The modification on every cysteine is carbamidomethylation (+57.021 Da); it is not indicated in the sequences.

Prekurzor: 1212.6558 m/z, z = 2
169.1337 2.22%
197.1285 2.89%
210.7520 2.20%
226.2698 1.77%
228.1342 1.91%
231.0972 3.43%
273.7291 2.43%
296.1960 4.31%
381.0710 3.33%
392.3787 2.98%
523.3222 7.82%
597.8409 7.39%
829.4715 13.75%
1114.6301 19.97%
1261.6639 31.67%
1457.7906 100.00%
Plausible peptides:
* TEVPVVQVDPVFEGVTGGPGSLIK - uncertain
Observed mass: 2423.297 Da
Fragment annotation:
169.1337 internal VP-CO
197.1285 internal VP
228.1342 internal VQ
231.0972 b2
296.1960 internal VPV
523.3222 internal PVVQV
829.4715 y9
1114.6301 y12
1261.6639 y13
1457.7906 y15

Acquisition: The sample was obtained from Chlamydomonas reinhardtii. Experimental condition: material: cells, membrane-enriched pellet; treatment: control (UV-B blocked); time: 16 h; medium: High Salt Medium. Proteins were cut into peptides with trypsin. These spectra were measured on Q Exactive HF.